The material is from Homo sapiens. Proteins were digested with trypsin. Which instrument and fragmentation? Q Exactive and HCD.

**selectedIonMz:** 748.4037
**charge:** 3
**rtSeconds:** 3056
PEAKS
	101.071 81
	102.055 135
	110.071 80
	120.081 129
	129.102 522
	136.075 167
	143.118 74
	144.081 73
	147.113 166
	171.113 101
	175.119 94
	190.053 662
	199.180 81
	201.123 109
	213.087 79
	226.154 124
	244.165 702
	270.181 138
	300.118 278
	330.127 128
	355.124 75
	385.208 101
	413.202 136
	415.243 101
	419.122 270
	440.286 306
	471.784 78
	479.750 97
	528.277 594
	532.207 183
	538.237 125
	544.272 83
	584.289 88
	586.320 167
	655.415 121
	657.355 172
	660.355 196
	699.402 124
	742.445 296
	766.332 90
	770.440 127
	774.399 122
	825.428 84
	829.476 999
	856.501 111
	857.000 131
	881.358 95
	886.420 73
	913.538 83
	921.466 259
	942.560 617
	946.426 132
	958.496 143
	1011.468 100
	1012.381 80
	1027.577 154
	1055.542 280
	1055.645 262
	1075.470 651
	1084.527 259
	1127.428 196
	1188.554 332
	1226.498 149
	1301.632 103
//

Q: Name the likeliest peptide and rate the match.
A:
1) (+42.01)-M(+15.99)NDISQKAEILLSSSKPVPK (almost certain)

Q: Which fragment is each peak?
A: y1 at 147.113 | y2 at 244.165 | y4 at 440.286 | y6 at 655.415 | y7 at 742.445 | y8 at 829.476 | y8++ at 415.243 | y9 at 942.560 | y9++ at 471.784 | y10 at 1055.645 | y16++ at 856.501 | y19++ at 1027.577 | b1 at 190.053 | b3 at 419.122 | b4 at 532.207 | b8 at 946.426 | b9 at 1075.470 | b9++ at 538.237 | b10 at 1188.554 | b11 at 1301.632 | y1-H2O at 129.102 | y2-H2O at 226.154 | b3-CH4SO at 355.124 | b9-CH4SO at 1011.468 | IS internal at 201.123 | imm. Q at 101.071 | imm. E at 102.055 | y16++ 13C at 857.000

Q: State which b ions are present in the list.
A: b1, b3, b4, b8, b9, b10 and b11.

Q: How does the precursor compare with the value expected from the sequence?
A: From the calculated m/z, 748.4032, an error of +0.6 ppm follows.

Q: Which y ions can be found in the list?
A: y1, y2, y4, y6, y7, y8, y9, y10, y16 and y19.